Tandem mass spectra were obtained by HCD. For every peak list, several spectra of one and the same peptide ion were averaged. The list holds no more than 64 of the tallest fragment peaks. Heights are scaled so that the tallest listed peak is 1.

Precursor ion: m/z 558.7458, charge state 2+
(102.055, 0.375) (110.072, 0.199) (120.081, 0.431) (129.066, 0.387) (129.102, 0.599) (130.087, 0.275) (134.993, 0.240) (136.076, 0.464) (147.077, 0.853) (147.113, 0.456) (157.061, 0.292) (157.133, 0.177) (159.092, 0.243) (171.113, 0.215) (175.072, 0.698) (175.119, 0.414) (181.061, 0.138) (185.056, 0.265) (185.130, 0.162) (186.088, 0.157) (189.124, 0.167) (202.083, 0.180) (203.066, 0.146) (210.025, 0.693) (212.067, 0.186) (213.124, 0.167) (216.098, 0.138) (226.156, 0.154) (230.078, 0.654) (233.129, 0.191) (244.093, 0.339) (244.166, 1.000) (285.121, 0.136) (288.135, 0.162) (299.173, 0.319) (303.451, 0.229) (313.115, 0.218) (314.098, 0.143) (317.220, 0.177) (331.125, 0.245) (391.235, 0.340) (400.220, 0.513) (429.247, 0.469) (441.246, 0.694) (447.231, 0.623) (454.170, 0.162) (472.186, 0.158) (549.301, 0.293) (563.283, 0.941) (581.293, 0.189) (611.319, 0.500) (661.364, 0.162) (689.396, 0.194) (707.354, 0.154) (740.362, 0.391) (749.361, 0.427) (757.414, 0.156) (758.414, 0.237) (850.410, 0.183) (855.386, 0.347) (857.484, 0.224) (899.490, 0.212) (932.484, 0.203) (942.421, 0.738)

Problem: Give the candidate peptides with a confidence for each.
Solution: SSSDEGYFPK (confidence 99%)

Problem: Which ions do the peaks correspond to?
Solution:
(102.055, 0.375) [Imm-E] (110.072, 0.199) [none] (120.081, 0.431) [Imm-F] (129.066, 0.387) [none] (129.102, 0.599) [y1-H2O] (130.087, 0.275) [y1-NH3] (134.993, 0.240) [none] (136.076, 0.464) [Imm-Y] (147.077, 0.853) [a2] (147.113, 0.456) [y1] (157.061, 0.292) [b2-H2O] (157.133, 0.177) [none] (159.092, 0.243) [none] (171.113, 0.215) [none] (175.072, 0.698) [b2] (175.119, 0.414) [none] (181.061, 0.138) [none] (185.056, 0.265) [none] (185.130, 0.162) [none] (186.088, 0.157) [none] (189.124, 0.167) [none] (202.083, 0.180) [none] (203.066, 0.146) [none] (210.025, 0.693) [none] (212.067, 0.186) [none] (213.124, 0.167) [none] (216.098, 0.138) [none] (226.156, 0.154) [y2-H2O] (230.078, 0.654) [none] (233.129, 0.191) [none] (244.093, 0.339) [b3-H2O] (244.166, 1.000) [y2] (285.121, 0.136) [none] (288.135, 0.162) [none] (299.173, 0.319) [none] (303.451, 0.229) [none] (313.115, 0.218) [none] (314.098, 0.143) [none] (317.220, 0.177) [none] (331.125, 0.245) [none] (391.235, 0.340) [y3] (400.220, 0.513) [none] (429.247, 0.469) [none] (441.246, 0.694) [none] (447.231, 0.623) [none] (454.170, 0.162) [none] (472.186, 0.158) [none] (549.301, 0.293) [none] (563.283, 0.941) [none] (581.293, 0.189) [none] (611.319, 0.500) [y5] (661.364, 0.162) [none] (689.396, 0.194) [none] (707.354, 0.154) [none] (740.362, 0.391) [y6] (749.361, 0.427) [none] (757.414, 0.156) [none] (758.414, 0.237) [none] (850.410, 0.183) [none] (855.386, 0.347) [y7] (857.484, 0.224) [none] (899.490, 0.212) [none] (932.484, 0.203) [none] (942.421, 0.738) [y8]

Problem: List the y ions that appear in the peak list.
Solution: y1, y2, y3, y5, y6, y7 and y8.

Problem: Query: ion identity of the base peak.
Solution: The ion observed at m/z 244.166 is y2. It represents the last 2 residues (PK), charge 1+.